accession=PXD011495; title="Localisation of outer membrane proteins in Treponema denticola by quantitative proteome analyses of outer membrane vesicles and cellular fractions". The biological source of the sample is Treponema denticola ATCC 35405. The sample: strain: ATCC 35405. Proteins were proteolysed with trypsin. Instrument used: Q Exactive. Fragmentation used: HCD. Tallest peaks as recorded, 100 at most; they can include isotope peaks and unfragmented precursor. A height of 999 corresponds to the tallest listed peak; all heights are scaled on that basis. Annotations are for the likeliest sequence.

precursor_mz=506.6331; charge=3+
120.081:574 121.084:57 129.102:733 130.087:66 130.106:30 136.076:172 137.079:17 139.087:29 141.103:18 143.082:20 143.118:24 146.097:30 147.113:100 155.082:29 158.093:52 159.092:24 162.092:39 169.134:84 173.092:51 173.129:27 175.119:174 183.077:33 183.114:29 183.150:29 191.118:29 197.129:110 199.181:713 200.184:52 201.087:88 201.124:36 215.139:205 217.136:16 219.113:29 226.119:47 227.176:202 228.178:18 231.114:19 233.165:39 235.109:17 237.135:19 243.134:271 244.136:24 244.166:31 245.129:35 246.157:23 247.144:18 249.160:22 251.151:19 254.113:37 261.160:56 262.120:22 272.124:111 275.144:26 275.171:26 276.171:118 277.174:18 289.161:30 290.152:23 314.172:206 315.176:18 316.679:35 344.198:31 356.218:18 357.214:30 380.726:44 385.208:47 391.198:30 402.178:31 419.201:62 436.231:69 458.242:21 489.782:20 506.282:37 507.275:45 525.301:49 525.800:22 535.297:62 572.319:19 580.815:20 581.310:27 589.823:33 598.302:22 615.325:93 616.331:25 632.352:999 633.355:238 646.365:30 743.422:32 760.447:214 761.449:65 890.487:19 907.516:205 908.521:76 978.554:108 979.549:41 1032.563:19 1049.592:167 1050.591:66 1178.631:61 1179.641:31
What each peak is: immonium F (120.081), immonium F M+1 (121.084), int AA (143.082), y1-NH3 (158.093), int PV-CO (169.134), int EA-CO (173.092), y1 (175.119), int EA-H2O (183.077), int AF-CO (191.118), int PV (197.129), a2 (199.181), a2 M+1 (200.184), int EA (201.087), int IE-CO (215.139), int AF (219.113), b2 (227.176), b2 M+1 (228.178), int IE (243.134), int IE M+1 (244.136), int VF (247.144), int EAA-H2O (254.113), int FN (262.120), int EAA (272.124), int FK (276.171), int FK M+1 (277.174), y2 (289.161), int AAF (290.152), int IEA (314.172), int IEA M+1 (315.176), y5^2+ (316.679), int PVF (344.198), int IIE (356.218), y6^2+ (380.726), int IEAA (385.208), y3-NH3 (419.201), y3 (436.231), int PVFN (458.242), y8^2+ (489.782), y9^2+ (525.301), y9^2+ M+1 (525.800), y4 (535.297), y10-H2O^2+ (580.815), y10-NH3^2+ (581.310), y10^2+ (589.823), y5-NH3 (615.325), y5-NH3 M+1 (616.331), y5 (632.352), y5 M+1 (633.355), y11^2+ (646.365), y6-NH3 (743.422), y6 (760.447), y6 M+1 (761.449), y7-NH3 (890.487), y7 (907.516), y7 M+1 (908.521), y8 (978.554), y8 M+1 (979.549), y9-NH3 (1032.563), y9 (1049.592), y9 M+1 (1050.591), y10 (1178.631), y10 M+1 (1179.641)
Proposed sequence: LIIEAAFKPVFNR
Conf.: 99%
Modifications: none; Theoretical neutral mass: 1516.8766 Da; Cleavages seen: 11 of 12; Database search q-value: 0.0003; Protein: FeS assembly protein SufD (sufD, Q73PX7); Location: 340-352; Species: Treponema denticola; Neutral mass: 1516.877 Da; Residues whose order the peaks leave open: none